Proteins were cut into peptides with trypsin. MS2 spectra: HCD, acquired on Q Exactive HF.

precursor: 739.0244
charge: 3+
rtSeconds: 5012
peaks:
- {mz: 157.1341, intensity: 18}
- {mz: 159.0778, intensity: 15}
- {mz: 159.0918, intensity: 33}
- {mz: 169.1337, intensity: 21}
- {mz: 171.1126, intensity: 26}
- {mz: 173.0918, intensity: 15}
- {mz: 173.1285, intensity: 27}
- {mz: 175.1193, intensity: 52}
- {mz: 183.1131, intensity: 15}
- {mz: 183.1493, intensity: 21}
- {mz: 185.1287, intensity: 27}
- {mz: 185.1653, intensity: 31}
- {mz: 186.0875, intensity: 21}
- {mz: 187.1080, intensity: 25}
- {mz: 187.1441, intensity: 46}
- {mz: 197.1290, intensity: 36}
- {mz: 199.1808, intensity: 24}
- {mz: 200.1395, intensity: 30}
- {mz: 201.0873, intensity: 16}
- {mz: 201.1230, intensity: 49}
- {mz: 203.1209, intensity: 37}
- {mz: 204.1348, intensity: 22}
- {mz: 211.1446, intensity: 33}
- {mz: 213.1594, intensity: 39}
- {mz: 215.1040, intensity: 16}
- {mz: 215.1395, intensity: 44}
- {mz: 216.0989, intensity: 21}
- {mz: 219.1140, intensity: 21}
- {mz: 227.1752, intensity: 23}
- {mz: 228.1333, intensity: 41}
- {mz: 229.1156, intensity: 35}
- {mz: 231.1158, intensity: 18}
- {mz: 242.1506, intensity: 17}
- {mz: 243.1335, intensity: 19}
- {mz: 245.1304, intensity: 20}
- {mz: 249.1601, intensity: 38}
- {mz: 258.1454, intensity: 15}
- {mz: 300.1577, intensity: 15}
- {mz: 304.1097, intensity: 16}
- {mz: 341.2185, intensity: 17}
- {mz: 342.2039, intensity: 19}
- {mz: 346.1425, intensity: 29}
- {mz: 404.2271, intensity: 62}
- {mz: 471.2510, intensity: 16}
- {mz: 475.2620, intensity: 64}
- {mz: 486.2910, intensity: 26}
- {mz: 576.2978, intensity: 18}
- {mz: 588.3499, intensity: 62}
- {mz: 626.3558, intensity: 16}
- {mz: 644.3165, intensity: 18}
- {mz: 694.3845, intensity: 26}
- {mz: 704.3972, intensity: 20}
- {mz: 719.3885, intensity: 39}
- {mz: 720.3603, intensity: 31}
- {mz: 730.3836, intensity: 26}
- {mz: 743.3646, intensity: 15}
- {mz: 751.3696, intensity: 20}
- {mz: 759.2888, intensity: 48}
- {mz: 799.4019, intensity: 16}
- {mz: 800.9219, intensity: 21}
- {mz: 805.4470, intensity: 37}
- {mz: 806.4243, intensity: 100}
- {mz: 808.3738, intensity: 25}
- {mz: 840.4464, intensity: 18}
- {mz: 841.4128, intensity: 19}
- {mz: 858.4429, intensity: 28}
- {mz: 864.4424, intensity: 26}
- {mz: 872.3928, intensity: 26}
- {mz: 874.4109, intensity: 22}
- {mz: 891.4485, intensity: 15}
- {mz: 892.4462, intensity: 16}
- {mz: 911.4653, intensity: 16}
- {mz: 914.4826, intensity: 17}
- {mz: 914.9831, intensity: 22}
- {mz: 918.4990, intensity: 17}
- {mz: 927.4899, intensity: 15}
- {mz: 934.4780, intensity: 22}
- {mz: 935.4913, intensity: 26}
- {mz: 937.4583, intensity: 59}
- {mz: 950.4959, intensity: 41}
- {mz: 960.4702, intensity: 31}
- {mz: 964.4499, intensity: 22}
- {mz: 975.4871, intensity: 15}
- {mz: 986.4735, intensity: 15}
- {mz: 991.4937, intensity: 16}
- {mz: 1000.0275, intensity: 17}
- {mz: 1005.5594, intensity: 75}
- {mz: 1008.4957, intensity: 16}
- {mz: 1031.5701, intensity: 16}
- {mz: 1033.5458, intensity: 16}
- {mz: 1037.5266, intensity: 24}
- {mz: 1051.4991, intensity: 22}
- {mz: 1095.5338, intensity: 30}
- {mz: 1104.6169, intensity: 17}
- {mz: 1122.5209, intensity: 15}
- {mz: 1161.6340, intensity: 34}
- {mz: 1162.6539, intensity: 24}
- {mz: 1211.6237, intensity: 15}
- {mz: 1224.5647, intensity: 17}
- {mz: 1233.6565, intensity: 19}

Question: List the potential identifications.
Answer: MVDLNAFTVESAMSMIAGTAR
Conf.: confident

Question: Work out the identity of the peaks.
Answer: 806.42 -> y8, 475.26 -> y5, 404.23 -> y4, 588.35 -> y6, 937.46 -> y9, 175.12 -> y1, 719.39 -> y7, 203.12 -> a2, 1095.53 -> y11, 346.14 -> b3, 874.41 -> b8-H2O, 644.32 -> b6, 231.12 -> b2, 242.15 -> internal IAG, 1224.56 -> y12, 1008.50 -> y10, 991.49 -> b9

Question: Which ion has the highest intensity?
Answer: Peak at m/z 806.4243, assigned y8: the last 8 residues (SMIAGTAR), charge 1+.